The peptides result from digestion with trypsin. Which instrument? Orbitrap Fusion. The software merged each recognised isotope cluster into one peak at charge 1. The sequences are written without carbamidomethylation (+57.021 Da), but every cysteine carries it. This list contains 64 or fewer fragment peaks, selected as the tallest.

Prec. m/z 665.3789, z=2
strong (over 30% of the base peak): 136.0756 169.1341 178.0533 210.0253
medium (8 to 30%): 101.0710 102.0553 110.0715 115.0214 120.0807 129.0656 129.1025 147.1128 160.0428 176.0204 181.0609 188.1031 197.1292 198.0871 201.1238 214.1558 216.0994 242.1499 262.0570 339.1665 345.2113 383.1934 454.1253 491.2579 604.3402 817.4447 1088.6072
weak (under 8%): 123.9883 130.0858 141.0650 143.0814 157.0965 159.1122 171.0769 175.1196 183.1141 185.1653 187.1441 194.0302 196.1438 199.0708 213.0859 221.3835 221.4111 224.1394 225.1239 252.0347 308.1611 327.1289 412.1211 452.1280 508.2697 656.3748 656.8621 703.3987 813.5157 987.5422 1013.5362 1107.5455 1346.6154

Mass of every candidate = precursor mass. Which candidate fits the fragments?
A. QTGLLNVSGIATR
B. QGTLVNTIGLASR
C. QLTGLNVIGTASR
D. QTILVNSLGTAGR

C.

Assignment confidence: 99%
Fragment ions:
a1	101.0710
y1	175.1196
a2	214.1558
b2-H2O	224.1394
b2-NH3	225.1239
b2	242.1499
b4-NH3	383.1934
y5	491.2579
y6	604.3402
parent-H2O²⁺	656.3748
parent-NH3²⁺	656.8621
y7	703.3987
y8	817.4447
y10	987.5422
y11	1088.6072